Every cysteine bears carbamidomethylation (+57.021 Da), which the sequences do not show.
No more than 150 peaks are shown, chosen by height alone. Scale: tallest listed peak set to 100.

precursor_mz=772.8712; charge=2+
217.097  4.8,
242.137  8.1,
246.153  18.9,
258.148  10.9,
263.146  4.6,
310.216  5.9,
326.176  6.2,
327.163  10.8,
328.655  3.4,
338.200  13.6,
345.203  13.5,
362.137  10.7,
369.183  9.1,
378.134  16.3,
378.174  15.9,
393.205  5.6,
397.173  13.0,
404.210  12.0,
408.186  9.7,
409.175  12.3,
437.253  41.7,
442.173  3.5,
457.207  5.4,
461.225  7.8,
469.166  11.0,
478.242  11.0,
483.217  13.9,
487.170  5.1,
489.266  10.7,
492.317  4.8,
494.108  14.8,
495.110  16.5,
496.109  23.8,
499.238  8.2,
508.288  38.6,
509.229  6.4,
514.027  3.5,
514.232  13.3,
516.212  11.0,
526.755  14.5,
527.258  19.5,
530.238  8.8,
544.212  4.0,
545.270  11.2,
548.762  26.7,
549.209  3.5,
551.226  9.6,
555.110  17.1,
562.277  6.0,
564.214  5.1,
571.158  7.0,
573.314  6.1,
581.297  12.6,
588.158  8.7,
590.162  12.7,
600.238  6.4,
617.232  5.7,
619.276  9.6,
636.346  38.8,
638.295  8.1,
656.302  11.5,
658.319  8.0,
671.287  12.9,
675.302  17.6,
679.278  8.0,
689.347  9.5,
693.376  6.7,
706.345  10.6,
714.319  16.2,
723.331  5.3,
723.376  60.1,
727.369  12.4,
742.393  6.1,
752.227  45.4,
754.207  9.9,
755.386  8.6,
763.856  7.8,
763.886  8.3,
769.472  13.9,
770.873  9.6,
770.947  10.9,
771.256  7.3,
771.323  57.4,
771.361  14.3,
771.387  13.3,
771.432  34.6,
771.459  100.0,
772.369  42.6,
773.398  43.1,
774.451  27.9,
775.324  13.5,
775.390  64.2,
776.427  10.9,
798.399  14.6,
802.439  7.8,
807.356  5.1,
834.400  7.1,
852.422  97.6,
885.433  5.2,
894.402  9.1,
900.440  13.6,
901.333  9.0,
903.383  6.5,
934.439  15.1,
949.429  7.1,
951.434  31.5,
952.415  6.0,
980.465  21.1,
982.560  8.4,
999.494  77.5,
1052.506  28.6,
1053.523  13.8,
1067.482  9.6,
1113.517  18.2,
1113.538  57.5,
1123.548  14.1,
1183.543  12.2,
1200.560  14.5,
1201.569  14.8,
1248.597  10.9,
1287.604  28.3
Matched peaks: y3+ 437.253; y4+ 508.288; y5+ 636.346; y6+ 723.376; y7+ 852.422; y8+ 999.494; y9+ 1113.538; y10+ 1200.560; y11+ 1287.604; b3+ 258.148; y6-NH3+ 706.345; y7-H2O+ 834.400; y9-NH3++ 548.762; y10-NH3+ 1183.543; b4-H2O+ 327.163; b7-H2O+ 675.302; prec-H2O++ 763.856; y10+ M+1 1201.569
Proposed peptides:
1) GLSSSNFESQAYVR: very strong
Theoretical neutral mass: 1543.7267 Da
Precursor mass error: +0.8 ppm
Share of listed intensity explained: 29%
Backbone bonds with an ion: 9 of 13
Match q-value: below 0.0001
From protein: (thale cress) hypothetical protein (AT9943_LOCUS15160, A0A7G2EYF9)
Species: Arabidopsis thaliana
Residues whose order the peaks leave open: G1-S3, Y12-R14

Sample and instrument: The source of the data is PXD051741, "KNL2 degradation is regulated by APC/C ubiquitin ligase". In terms of species, the sample is from Arabidopsis thaliana. Proteins were cut into peptides with trypsin. Instrument: maXis.